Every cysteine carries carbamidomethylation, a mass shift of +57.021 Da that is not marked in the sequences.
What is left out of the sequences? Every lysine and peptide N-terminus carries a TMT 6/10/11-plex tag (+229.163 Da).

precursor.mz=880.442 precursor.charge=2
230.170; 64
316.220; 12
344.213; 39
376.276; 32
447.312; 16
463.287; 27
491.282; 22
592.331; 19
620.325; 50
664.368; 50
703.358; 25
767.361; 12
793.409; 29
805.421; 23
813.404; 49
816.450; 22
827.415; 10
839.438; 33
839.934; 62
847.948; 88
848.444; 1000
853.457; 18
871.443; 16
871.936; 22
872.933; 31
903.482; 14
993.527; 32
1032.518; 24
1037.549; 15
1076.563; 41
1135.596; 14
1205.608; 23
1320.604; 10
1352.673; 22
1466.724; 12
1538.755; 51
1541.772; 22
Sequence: NFEM[Oxidation]LSEGCAK
Confidence: 99%
Modified residues: oxidation on M4 | Formula: C69[13C]8H124N16[15N]2O24S2 | Calculated mass: 1758.8686 Da | Explained intensity: 79% | Bonds covered: 8 of 10 | Protein match: Golgi apparatus protein 1 (CHLRE_12g512000v5, A0A2K3D2H8) | Precursor neutral mass: 1758.869 Da | Order not fixed by the main ion series: L5-S6, G8-C9
Assignments: y1 376.276; y2 447.312; y4 664.368; y5 793.409; y7 993.527; b1 344.213; b2 491.282; b3 620.325; b4 767.361; y8-CH4SO 1076.563; y9-CH4SO 1205.608; y10-CH4SO 1352.673; b4-CH4SO 703.358; b5-CH4SO 816.450; b6-CH4SO 903.482; b7-CH4SO 1032.518; b10-CH4SO 1320.604; a1 316.220; a2 463.287; a3 592.331; prec-CH4SO 2+ 848.444; prec-H2O 2+ 871.443; prec-NH3 2+ 871.936; intact tag 230.170

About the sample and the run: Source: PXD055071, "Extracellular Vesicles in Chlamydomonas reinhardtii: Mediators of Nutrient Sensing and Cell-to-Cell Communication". Sample origin: Chlamydomonas reinhardtii. The enzyme used for digestion was trypsin. Instrument used: Orbitrap Fusion. Fragmentation used: HCD.